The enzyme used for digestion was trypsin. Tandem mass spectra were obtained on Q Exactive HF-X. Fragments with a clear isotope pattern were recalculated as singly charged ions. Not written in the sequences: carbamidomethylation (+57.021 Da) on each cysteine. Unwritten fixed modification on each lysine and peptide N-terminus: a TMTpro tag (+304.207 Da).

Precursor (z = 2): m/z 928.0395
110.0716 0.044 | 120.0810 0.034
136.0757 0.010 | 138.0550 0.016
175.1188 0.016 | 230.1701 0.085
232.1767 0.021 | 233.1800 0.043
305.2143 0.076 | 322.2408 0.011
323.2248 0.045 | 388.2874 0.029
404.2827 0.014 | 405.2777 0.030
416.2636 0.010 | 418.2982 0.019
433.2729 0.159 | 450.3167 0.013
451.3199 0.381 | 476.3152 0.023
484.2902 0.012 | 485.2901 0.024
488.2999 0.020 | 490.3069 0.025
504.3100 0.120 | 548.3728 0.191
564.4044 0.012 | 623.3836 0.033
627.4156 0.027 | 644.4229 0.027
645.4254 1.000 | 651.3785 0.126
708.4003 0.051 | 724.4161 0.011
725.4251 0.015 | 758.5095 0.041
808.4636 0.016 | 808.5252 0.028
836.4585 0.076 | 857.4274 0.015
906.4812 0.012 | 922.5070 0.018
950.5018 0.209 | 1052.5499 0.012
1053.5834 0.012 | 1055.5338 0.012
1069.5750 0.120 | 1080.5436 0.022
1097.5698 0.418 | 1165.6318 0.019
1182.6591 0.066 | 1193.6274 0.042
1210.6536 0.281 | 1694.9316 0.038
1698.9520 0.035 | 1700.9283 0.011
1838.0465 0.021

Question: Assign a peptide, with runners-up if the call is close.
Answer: QAFGQNFIPPK 99%

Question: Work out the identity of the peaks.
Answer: 120.0810 F immonium, 305.2143 tag ion, 405.2777 a1, 433.2729 b1, 451.3199 y1, 476.3152 a2, 504.3100 b2, 548.3728 y2, 623.3836 a3, 627.4156 y3-H2O, 645.4254 y3, 651.3785 b3, 708.4003 b4, 758.5095 y4, 808.4636 a5, 836.4585 b5, 922.5070 a6, 950.5018 b6, 1069.5750 a7, 1080.5436 b7-NH3, 1097.5698 b7, 1182.6591 a8, 1193.6274 b8-NH3, 1210.6536 b8

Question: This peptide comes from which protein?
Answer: Plasma membrane calcium-transporting ATPase 4-like (LOC103055050, A0A9F5IHV3), residues 79 to 89.